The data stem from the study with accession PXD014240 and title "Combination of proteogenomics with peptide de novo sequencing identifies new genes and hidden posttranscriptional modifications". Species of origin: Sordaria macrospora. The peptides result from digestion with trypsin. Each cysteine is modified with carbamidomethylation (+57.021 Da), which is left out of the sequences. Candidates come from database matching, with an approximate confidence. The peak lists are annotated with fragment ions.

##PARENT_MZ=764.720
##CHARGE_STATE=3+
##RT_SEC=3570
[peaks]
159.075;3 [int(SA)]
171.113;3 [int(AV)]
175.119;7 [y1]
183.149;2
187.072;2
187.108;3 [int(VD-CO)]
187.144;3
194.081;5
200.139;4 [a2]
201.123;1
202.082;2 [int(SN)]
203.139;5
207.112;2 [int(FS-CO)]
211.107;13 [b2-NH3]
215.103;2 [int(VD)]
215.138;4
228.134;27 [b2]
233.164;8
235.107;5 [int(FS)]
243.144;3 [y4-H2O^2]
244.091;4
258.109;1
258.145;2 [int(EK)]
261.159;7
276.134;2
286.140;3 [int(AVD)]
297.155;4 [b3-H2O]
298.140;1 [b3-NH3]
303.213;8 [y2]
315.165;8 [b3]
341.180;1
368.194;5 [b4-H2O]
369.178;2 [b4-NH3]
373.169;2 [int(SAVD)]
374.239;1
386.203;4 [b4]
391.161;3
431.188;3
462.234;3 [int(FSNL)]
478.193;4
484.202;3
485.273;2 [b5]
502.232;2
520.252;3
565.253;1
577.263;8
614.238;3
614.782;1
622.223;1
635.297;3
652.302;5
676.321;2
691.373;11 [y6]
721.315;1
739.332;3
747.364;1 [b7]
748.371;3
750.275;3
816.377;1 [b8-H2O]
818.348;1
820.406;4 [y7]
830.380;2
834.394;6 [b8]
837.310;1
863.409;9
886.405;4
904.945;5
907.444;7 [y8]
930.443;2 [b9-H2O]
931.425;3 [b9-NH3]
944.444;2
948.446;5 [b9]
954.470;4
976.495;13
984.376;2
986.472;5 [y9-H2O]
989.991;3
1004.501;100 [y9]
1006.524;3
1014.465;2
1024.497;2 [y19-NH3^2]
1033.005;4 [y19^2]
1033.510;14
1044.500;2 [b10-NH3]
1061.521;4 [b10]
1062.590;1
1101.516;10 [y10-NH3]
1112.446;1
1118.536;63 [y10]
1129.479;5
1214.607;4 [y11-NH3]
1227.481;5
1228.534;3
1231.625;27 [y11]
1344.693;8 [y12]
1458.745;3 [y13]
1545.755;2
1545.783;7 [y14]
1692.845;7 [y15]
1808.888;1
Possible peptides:
1) VQSAVDFSNLLNPSESTAEKR (prob. 99%)
Theoretical neutral mass: 2291.1394 Da
Matched intensity: 68%
Bonds covered: 16 of 20
Source protein: Carbon catabolite repressor (SMACR_09459, A0A8S8ZHE3)
Location: 4-24
Protein's organism: Sordaria macrospora
Measured neutral mass: 2291.138 Da
Residues whose order the peaks leave open: V1-Q2, S16-E19